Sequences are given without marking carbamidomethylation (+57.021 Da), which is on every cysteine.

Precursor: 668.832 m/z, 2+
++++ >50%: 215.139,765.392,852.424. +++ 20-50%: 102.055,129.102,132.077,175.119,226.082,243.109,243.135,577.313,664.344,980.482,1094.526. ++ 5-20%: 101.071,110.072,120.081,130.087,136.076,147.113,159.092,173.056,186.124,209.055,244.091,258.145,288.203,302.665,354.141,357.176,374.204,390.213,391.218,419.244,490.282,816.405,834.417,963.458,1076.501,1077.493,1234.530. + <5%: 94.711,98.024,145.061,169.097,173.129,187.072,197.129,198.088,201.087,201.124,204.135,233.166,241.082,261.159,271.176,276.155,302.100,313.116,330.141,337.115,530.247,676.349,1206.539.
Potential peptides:
- LENQSTSSAMIR | 0.99
PTMs: none
Molecular formula: C53H93N17O21S
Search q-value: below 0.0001
Source protein: Splicing factor 3a subunit 2 (EmuJ_000414400, A0A068Y433)
Taxon: Echinococcus multilocularis
Order taken from the database: L1-E2
Explained peaks: y1 at 175.119; y2 at 288.203; y3 at 419.244; y4 at 490.282; y5 at 577.313; y6 at 664.344; y7 at 765.392; y8 at 852.424; y9 at 980.482; y10 at 1094.526; b2 at 243.135; b3 at 357.176; y2-NH3 at 271.176; y8-H2O at 834.417; y9-NH3 at 963.458; y10-NH3 at 1077.493; y11-NH3 at 1206.539; a2 at 215.139; int. EN-H2O at 226.082; int. NQ at 243.109; int. EN at 244.091; int. NQS at 330.141; imm. Q at 101.071; imm. E at 102.055

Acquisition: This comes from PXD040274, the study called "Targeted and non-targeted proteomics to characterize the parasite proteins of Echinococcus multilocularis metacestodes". The sample under study is from Echinococcus multilocularis. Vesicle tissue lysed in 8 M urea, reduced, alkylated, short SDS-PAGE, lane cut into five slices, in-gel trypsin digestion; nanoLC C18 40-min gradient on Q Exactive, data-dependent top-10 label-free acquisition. Recorded for this sample: material: metacestode vesicle tissue; method: nanoLC C18, Q Exactive, data-dependent label-free. For digestion, trypsin was used. The fragmentation method was HCD.